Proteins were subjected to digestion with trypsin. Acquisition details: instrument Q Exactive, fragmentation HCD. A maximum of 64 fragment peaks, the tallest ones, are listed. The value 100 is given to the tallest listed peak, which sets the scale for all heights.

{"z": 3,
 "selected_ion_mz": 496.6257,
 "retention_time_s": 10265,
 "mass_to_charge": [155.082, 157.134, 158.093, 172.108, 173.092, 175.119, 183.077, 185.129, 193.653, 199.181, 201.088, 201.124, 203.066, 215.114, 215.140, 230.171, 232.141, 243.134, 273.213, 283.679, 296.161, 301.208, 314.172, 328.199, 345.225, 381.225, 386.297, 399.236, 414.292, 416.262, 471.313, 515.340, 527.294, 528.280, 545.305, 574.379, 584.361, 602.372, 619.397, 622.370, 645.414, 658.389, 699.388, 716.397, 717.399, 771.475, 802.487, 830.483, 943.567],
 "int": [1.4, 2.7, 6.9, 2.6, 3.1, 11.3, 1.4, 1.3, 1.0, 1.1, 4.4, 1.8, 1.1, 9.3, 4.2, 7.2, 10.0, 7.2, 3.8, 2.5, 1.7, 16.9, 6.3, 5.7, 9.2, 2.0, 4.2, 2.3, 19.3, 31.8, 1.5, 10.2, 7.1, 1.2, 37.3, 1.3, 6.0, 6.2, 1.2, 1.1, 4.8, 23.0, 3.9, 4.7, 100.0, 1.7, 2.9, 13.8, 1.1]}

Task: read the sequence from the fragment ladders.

Precursor: m/z 496.6257; charge: 3+; neutral mass: 1486.855 Da.

y ladder, starting at 19.018 for water plus a proton, read from the C-terminus:
y1 175.119: +156.101 = R
y2 232.141: +57.022 = G
y3 345.225: +113.084 = L/I
y4 416.262: +71.037 = A
y5 545.305: +129.043 = E
y6 658.389: +113.084 = L/I
y7 771.475: +113.086 = L/I
The gap from the last y ion to the whole peptide (MH+) is 716.39, which corresponds to an open gap

Reading the b ions from the N-terminus, with a proton (1.007) as the start:
b1 301.208: +300.201 = A with the terminal +229.16
b2 414.292: +113.084 = L/I
b3 515.340: +101.048 = T
b4 602.372: +87.032 = S
b5 717.399: +115.027 = D
b6 830.483: +113.084 = L/I
b7 943.567: +113.084 = L/I

Assigned peptide (tmt)-AITSDILEALGR, theoretical mass 1486.856 Da. Note that the steps do not separate L from I.

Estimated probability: 0.99
Explained peaks: AL-CO internal (157.134) | y1-NH3+ (158.093) | EA-CO internal (173.092) | y1+ (175.119) | EA-H2O internal (183.077) | AL internal (185.129) | EA internal (201.088) | SD internal (203.066) | y2-NH3+ (215.114) | IT internal (215.140) | intact tag (230.171) | y2+ (232.141) | LE internal (243.134) | a1+ (273.213) | LEA-H2O internal (296.161) | b1+ (301.208) | LEA internal (314.172) | y3-NH3+ (328.199) | y3+ (345.225) | a2+ (386.297) | y4-NH3+ (399.236) | b2+ (414.292) | y4+ (416.262) | b3+ (515.340) | y5-H2O+ (527.294) | y5-NH3+ (528.280) | y5+ (545.305) | a4+ (574.379) | b4-H2O+ (584.361) | b4+ (602.372) | y6+ (658.389) | b5-H2O+ (699.388) | b5+ (717.399) | y7+ (771.475) | a6+ (802.487) | b6+ (830.483) | b7+ (943.567)